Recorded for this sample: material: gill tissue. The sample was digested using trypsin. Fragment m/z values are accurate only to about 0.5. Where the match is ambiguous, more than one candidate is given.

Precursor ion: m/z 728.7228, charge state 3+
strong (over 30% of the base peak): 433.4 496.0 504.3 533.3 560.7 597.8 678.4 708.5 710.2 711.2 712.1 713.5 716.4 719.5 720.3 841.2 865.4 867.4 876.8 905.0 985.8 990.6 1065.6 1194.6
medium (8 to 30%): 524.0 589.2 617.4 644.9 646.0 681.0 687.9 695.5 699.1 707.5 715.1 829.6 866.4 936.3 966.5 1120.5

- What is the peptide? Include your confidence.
  TLVAETHTLVEPYLLAGNDK
Assignment confidence: 99%
Lower-ranked matches: n/a

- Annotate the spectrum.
  y4 = 433.4, y9(2+) = 496.0, y5 = 504.3, b10(2+) = 533.3, y10(2+) = 560.7, b11-H2O(2+) = 589.2, b11(2+) = 597.8, y6 = 617.4, y19(3+) = 695.5, b15(2+) = 841.2, b16(2+) = 876.8, b17(2+) = 905.0, y17(2+) = 936.3, b9 = 966.5, y18(2+) = 985.8, y9 = 990.6, b10 = 1065.6, b11 = 1194.6